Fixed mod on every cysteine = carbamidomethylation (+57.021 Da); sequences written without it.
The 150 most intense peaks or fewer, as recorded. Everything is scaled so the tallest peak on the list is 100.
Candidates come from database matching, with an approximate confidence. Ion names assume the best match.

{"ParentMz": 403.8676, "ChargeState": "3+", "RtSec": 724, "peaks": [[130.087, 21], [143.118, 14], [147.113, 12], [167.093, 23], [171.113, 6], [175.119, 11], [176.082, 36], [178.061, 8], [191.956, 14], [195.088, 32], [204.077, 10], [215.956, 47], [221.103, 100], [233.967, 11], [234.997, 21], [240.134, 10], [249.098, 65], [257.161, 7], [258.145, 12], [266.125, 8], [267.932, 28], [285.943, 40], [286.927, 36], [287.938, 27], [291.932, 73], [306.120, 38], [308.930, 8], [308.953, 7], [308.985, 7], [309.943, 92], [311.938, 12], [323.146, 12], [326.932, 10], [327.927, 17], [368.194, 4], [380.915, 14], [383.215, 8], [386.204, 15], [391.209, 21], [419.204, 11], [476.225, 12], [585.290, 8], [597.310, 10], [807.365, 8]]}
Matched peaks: {"147.113": "y1", "597.310": "y5", "249.098": "b2", "306.120": "b3", "419.204": "b4", "476.225": "b5", "807.365": "b8", "130.087": "y1-17", "257.161": "y2-18", "258.145": "y2-17", "386.204": "y3-17", "221.103": "a2", "391.209": "a4", "323.146": "GHQ internal"}
Best candidate: (-17.03)-QHGLGHGHQQK
Assignment confidence: 99%
Modified residues: cyclisation to pyroglutamate on the N-terminus
Calculated monoisotopic mass: 1208.5799 Da
Error: +0.9 ppm
Matched intensity: 35%
Bond coverage: 7 of 10
Species: Equus caballus
Observed mass: 1208.581 Da

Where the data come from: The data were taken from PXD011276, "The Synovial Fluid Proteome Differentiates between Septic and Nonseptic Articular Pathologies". Source species: Equus caballus. Experimental condition: material: synovial fluid; health: osteoarthritis; extract: ProteoMiner low-abundance protein enrichment, on-bead tryptic digest. The sample was digested using trypsin. The instrument in this experiment was Q Exactive.